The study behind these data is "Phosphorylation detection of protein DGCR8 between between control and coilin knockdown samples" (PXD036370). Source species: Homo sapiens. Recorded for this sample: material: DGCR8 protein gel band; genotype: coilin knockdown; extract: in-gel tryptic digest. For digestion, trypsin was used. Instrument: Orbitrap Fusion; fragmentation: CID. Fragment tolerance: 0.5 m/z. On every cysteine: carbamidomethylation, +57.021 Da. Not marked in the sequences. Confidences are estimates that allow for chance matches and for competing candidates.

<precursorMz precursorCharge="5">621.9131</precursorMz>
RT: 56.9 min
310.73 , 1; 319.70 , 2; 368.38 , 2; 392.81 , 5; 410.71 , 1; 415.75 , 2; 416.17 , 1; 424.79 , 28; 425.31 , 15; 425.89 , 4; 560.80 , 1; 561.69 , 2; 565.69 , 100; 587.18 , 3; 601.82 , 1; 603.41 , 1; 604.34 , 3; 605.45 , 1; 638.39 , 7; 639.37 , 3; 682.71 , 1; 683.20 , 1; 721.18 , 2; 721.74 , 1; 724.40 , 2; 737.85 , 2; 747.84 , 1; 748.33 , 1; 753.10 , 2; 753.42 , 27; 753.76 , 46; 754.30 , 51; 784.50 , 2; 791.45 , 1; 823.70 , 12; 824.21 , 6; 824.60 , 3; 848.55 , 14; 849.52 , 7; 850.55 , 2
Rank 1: unidentified